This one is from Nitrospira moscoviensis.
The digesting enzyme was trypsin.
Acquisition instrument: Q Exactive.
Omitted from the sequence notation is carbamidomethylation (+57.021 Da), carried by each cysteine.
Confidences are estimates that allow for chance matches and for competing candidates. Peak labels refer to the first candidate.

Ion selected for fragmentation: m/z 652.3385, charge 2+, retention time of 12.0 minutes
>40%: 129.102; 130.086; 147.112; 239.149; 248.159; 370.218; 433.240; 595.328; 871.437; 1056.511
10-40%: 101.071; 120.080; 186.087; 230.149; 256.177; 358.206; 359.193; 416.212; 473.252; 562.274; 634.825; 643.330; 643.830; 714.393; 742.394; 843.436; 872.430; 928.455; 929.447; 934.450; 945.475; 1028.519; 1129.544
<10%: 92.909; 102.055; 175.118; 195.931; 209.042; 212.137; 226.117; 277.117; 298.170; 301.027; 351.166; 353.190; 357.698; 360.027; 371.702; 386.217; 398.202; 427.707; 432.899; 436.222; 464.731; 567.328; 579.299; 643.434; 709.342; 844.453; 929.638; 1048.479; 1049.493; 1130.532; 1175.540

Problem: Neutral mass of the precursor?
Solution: 1302.662 Da, calculated as (m/z − 1.00728) × 2.

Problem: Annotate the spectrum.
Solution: 101.071 [Q immonium], 102.055 [E immonium], 120.080 [F immonium], 129.102 [y1-H2O], 130.086 [y1-NH3], 147.112 [y1], 186.087 [internal GQ], 226.117 [internal PQ], 230.149 [y2-H2O], 239.149 [b2-NH3], 248.159 [y2], 256.177 [b2], 277.117 [internal FE], 298.170 [b5^2], 353.190 [b3-NH3], 358.206 [y3-H2O], 359.193 [y3-NH3], 370.218 [b3], 371.702 [b6^2], 416.212 [y4-NH3], 427.707 [b7-NH3^2], 433.240 [y4], 436.222 [b7^2], 464.731 [b8^2], 562.274 [y5], 595.328 [b5], 643.330 [p-H2O^2], 643.830 [p-NH3^2], 709.342 [y6], 742.394 [b6], 871.437 [b7], 928.455 [b8], 934.450 [y8], 1028.519 [a9], 1048.479 [y9], 1056.511 [b9]

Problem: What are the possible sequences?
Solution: VRNPQFEGQTK (confident)

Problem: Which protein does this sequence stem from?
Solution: DNA gyrase subunit B (gyrB, A0A0K2G792), residues 335 to 345.

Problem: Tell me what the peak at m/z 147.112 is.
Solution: Ion: y1. m/z: 147.112. Corresponds to the last residue (K), charge 1+.

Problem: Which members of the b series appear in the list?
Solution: b2, b3, b5, b6, b7, b8 and b9.

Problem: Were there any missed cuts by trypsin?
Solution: Cleavage did not occur after R2; the total is 1.